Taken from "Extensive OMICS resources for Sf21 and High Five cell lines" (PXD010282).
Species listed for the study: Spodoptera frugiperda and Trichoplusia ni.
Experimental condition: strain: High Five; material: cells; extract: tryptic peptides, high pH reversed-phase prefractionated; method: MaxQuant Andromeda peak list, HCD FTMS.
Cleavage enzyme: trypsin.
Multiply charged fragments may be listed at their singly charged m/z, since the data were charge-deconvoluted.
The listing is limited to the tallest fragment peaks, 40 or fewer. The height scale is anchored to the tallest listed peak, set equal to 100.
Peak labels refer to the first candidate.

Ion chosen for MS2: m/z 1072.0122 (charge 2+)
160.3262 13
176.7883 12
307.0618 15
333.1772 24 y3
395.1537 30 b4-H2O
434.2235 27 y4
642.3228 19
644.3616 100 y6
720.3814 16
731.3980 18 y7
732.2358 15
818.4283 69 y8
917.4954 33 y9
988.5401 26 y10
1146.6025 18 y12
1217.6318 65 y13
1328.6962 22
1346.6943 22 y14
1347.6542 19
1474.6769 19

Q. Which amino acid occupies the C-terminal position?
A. Lysine (K)

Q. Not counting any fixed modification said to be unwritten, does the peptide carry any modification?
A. Yes, report cyclisation to pyroglutamate on the N-terminus.

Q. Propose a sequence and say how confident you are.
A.
1. (pyro)-QAETQQQEAGTAVSSPITGEK (prob. 99%)

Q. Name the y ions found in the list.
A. y3, y4, y6, y7, y8, y9, y10, y12, y13 and y14.

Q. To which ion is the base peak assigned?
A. m/z 644.3616, ion y6, the last 6 residues (PITGEK), charge 1+.